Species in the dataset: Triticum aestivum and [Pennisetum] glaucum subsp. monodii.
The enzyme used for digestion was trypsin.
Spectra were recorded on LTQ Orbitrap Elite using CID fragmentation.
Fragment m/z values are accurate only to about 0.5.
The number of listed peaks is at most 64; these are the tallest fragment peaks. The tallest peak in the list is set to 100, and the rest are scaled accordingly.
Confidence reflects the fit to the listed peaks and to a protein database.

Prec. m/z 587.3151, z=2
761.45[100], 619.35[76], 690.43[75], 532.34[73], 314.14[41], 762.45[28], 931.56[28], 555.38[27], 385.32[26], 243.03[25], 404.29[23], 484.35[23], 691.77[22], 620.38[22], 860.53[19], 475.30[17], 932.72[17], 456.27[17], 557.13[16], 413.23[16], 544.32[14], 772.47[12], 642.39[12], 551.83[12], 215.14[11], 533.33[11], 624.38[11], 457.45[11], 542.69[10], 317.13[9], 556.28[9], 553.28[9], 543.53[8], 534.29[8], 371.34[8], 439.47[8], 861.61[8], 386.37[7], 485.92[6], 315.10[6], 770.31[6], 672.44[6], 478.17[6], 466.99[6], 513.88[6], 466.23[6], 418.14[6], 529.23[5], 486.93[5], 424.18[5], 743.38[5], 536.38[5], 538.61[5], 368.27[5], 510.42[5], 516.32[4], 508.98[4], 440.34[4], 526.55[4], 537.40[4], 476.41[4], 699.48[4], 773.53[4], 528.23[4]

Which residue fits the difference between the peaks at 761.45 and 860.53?
Observed difference: 99.08. Matching residue: valine (V). Residue mass: 99.07.

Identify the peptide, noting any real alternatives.
  LEAVAASGASAAR: firm, 99%

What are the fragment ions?
215.14: a2; 314.14: b3; 317.13: y3; 385.32: a4; 404.29: y4; 413.23: b4; 456.27: a5; 475.30: y5; 476.41: y5+i; 484.35: b5; 532.34: y6; 533.33: y6+i; 555.38: b6; 556.28: b6+i; 619.35: y7; 620.38: y7+i; 624.38: b7-H2O; 642.39: b7; 672.44: y8-H2O; 690.43: y8; 699.48: b8; 743.38: y9-H2O; 761.45: y9; 762.45: y9+i; 770.31: b9; 860.53: y10; 861.61: y10+i; 931.56: y11; 932.72: y11+i

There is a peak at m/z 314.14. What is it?
mz=314.14; ion=b3; description=the first 3 residues (LEA), charge 1+

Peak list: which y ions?
y3, y4, y5, y6, y7, y8, y9, y10 and y11.

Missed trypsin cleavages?
It has none.